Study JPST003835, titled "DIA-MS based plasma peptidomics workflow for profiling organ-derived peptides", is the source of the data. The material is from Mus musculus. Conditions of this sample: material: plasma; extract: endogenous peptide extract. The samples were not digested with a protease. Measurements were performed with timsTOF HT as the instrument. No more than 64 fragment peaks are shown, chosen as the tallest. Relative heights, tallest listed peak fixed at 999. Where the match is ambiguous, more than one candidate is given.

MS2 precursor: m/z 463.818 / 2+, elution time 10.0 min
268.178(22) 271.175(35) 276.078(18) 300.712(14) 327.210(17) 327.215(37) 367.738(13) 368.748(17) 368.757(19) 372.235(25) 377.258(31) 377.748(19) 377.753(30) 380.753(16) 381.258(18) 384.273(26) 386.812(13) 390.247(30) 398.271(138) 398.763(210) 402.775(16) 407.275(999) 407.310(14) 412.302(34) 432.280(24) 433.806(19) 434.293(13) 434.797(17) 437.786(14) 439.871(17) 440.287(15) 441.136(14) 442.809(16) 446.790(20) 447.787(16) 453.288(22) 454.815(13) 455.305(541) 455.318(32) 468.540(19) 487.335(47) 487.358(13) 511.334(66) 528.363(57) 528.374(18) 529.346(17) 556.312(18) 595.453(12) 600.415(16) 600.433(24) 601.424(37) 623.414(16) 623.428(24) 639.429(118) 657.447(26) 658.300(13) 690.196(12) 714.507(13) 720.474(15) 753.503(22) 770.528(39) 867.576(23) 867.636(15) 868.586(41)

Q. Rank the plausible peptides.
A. RGLLAKRL 99%

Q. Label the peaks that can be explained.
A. y(4) 487.34, y(5) 600.42, y(5)(2+) 300.71, y(7) 770.53, b(3) 327.22, b(5) 511.33, b(6) 639.43, b(7)(2+) 398.27, y(2)-NH3 271.18, y(7)-NH3 753.50, y(7)-NH3(2+) 377.26, precursor-H2O(2+) 454.82, precursor-NH3(2+) 455.31

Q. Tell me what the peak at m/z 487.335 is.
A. m/z 487.335 represents y(4), namely the last 4 residues (AKRL), charge 1+.

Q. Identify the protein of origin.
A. Cytochrome c oxidase subunit 6C (Cox6c, Q9CPQ1), residues 13 to 20.